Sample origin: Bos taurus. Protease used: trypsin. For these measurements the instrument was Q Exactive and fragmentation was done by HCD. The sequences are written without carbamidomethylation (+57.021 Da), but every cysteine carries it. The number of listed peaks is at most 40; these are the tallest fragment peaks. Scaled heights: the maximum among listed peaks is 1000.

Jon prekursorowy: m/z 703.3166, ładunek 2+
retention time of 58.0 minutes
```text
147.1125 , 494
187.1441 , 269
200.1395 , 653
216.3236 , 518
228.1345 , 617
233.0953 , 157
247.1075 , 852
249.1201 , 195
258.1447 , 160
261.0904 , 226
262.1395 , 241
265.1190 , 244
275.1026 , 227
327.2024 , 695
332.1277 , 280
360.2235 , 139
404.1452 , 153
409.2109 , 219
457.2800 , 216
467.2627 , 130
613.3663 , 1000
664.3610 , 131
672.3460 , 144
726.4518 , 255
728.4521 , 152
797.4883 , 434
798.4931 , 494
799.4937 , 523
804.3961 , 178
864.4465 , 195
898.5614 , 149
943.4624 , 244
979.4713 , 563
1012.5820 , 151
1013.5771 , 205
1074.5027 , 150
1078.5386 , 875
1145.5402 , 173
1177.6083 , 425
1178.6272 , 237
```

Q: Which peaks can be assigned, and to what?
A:
- 147.11: y1
- 360.22: y3
- 457.28: y4
- 943.46: y8
- 1074.50: y9
- 1145.54: y10
- 261.09: b2
- 332.13: b3
- 233.10: a2

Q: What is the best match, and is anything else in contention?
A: MEAMGEWNPNVK, 0.99
Apparently also in the isolation window: NLVVDAETTSSLR, charge 2, m/z 702.87; its peaks: b2 228.13, b3 327.20, y6 664.36, y8 864.45, y9 979.47, y10 1078.54, y11 1177.61